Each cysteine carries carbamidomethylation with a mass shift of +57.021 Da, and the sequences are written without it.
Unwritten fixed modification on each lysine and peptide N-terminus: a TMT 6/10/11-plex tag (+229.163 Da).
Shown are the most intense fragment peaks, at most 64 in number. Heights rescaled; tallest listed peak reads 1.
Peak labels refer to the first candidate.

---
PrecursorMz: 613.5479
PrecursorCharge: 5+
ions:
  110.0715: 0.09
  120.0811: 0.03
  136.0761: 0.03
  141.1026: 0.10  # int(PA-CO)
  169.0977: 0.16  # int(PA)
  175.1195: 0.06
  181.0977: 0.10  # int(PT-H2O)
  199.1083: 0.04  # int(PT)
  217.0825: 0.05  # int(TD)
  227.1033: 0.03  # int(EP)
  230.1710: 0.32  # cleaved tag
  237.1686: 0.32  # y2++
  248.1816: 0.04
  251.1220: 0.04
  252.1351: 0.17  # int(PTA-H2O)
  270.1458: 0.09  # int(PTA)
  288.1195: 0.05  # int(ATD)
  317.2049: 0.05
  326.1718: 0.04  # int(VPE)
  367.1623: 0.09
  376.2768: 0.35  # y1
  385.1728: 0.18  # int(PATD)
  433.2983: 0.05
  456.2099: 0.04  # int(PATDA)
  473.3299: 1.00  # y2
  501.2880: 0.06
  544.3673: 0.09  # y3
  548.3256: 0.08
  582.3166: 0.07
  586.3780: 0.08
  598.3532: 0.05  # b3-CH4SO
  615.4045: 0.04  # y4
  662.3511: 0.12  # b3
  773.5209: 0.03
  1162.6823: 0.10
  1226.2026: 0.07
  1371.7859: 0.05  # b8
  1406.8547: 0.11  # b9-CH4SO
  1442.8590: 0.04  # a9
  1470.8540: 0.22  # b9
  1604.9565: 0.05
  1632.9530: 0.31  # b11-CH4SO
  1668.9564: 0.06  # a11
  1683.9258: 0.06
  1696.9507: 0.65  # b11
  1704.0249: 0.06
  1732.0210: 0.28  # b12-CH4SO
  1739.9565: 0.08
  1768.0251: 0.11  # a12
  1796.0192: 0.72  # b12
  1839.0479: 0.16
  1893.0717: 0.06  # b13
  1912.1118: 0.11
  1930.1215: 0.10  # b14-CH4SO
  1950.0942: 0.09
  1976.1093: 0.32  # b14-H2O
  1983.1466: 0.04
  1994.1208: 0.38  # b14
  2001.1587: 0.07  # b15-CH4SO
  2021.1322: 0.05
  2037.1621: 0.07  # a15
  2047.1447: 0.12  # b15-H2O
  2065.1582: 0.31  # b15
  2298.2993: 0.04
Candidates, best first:
* RM[+15.9949]EPPASKVPEVPTAPATDAAPK (0.99)
Calculated monoisotopic mass: 3062.7043 Da | Mass error: -0.4 ppm | Intensity explained: 81% | Cleavages seen: 12 of 22 | Protein: Septin-9 (SEPTIN9, Q9UHD8) | Residues: 164-186 | Organism: Homo sapiens | Measured neutral mass: 3062.703 Da | Order not fixed by the main ion series: R1-E3, P4-K8, P10-E11, P16-D19

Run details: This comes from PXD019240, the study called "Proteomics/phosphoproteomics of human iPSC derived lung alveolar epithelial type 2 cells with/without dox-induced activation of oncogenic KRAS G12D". In terms of species, the sample is from Homo sapiens. The sample: strain: iPSC line with NKX2-1 GFP and SFTPC tdTomato reporters; material: iPSC-derived alveolar epithelial type 2 cells; genotype: doxycycline-inducible KRAS G12D in AAVS1; extract: whole proteome; tmt mix: doxycycline vs vehicle. Protease used: trypsin. Instrument for these spectra: Q Exactive HF-X. The software merged each recognised isotope cluster into one peak at charge 1.